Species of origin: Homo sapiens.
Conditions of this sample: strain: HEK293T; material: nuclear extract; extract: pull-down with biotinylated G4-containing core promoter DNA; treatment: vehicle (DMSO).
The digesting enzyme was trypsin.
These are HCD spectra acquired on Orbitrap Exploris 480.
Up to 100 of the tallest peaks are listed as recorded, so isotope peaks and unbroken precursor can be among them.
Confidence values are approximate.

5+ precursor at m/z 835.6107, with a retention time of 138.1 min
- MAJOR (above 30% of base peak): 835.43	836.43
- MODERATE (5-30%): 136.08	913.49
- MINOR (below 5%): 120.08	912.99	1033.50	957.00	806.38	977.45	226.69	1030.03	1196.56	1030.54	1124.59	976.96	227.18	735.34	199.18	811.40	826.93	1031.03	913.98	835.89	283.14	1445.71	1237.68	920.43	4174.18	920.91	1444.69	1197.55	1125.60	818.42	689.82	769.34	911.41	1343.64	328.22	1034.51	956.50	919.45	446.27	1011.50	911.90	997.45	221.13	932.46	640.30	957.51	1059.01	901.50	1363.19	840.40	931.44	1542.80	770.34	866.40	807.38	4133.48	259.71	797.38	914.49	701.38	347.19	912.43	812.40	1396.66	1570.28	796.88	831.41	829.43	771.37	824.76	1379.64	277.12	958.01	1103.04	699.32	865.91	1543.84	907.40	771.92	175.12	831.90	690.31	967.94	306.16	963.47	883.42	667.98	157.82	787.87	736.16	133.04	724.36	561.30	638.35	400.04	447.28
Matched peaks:
175.12  y1
446.27  y4
561.30  y5
724.36  y6
811.40  y7
1011.50  y9
1124.59  y10
1237.68  y11
1542.80  y14
771.92  y14^2+
912.99  y17^2+
956.50  y18^2+
1030.03  y19^2+
1396.66  b12
796.88  b14^2+
840.40  b15^2+
920.43  b16^2+
976.96  b17^2+
1103.04  y20-17^2+
689.82  b12-18^2+
787.87  b14-18^2+
831.41  b15-18^2+
831.90  b15-17^2+
911.41  b16-18^2+
967.94  b17-18^2+
283.14  int PAN
306.16  int PAH
120.08  imm(F)
133.04  imm(C(cam))
136.08  imm(Y)
690.31  b12-18^2+ iso1
797.38  b14^2+ iso1
812.40  y7 iso1
911.90  b16-18^2+ iso1
913.49  y17^2+ iso1
977.45  b17^2+ iso1
1030.54  y19^2+ iso1
1031.03  y19^2+ iso2
1125.60  y10 iso1
Interpretation: EDGVYVFHPHSQPVSC(cam)LYFSPANPAHILSLSYDGTLR
Reliability: 0.90
Modified residues: carbamidomethylation on C16
Formula: C190H277N49O56S
Backbone bonds with an ion: 17 of 36
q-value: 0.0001
Protein: WD repeat-containing protein 76 (WDR76, Q9H967)
Organism: Homo sapiens
Probable co-eluting peptide: LLTFYNLADC(cam)IAEK (2+), giving b2 227.18, b3 328.22, y3 347.19, y6 735.34, y7 806.38, y8 919.45, y9 1033.50, y10 1196.56, y11 1343.64, y12 1444.69